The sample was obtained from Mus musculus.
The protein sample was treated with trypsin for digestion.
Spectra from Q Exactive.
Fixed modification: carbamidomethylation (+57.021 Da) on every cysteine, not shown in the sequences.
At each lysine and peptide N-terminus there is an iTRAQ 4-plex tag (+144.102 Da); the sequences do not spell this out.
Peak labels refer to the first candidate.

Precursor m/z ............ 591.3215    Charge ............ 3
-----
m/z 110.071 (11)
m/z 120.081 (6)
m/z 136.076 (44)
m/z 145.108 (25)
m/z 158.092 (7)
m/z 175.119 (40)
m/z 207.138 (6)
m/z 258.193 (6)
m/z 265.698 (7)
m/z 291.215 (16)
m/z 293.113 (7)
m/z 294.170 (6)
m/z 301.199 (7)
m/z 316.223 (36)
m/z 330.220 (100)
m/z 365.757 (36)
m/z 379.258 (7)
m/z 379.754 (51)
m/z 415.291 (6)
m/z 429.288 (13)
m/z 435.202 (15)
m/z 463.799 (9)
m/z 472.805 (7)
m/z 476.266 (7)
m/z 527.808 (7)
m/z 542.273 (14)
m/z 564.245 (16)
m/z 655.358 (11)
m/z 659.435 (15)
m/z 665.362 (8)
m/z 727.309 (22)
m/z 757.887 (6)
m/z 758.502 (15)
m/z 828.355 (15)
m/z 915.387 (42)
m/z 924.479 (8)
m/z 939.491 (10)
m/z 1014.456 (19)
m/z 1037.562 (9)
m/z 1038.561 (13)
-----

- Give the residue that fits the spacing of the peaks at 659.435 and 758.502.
  A difference of 99.067 is observed; it matches valine (V), residue mass 99.068.

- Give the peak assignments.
  175.119  y1
435.202  y3
564.245  y4
727.309  y5
828.355  y6
915.387  y7
1014.456  y8
757.887  y11++
258.193  b1
265.698  b2++
659.435  b3
330.220  b3++
758.502  b4
379.754  b4++
429.288  b5++
472.805  b6++
158.092  y1-NH3
463.799  b6-H2O++
293.113  int. YE
136.076  immonium Y
145.108  cleaved tag

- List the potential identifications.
  IKEVVSTYEMER
Confidence in the match: 99%

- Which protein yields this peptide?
  Cilia- and flagella-associated protein 43 (Cfap43, E9Q7R9), residues 1112 to 1123.